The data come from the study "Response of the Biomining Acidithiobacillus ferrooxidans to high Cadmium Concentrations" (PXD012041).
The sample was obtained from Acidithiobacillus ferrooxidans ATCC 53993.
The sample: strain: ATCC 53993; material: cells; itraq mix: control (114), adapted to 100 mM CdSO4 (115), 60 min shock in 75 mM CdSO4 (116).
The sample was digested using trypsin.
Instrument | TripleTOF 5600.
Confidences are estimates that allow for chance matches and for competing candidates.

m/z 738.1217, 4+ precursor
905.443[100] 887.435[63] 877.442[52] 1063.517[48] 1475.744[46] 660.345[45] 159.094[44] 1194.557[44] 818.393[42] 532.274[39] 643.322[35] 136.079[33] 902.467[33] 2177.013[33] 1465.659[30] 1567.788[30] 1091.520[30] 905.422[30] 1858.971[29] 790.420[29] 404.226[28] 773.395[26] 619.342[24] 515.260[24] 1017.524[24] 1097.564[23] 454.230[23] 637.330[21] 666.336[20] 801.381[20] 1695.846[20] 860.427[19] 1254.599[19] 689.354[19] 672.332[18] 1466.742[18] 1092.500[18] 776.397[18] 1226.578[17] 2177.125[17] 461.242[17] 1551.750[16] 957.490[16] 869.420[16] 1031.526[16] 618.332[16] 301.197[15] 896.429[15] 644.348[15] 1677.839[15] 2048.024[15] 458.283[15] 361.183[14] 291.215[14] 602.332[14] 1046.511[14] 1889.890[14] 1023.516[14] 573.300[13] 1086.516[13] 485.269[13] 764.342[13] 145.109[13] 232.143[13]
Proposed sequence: [iTRAQ4plex]-SRTEAESWYQTK[iTRAQ4plex]YEELQQTAGR (99%)
Modified residues: an iTRAQ 4-plex tag on the N-terminus and an iTRAQ 4-plex tag on K12
Calculated monoisotopic mass: 2948.4508 Da
Source protein: Keratin, type II cytoskeletal 5 (KRT5, P13647)
Position in protein: 353-374
Protein's organism: Homo sapiens
Measured neutral mass: 2948.458 Da
Order not shown by the fragments: R2-E4, A5-S7, Q10-K12, T19-R22
Ions assigned: y4 404.226; y5 532.274; y6 660.345; y8 902.467; y9 1031.526; y10 1194.557; y13 1695.846; y14 1858.971; b1 232.143; b4 618.332; b7 905.443; b8 1091.520; b9 1254.599; b14 2048.024; b15 2177.013; y5-NH3 515.260; y6-NH3 643.322; y13-H2O 1677.839; b5-NH3 672.332; b6-NH3 801.381; b7-H2O 887.435; b11-H2O 1465.659; a7 877.442; immonium W 159.094; whole tag 145.109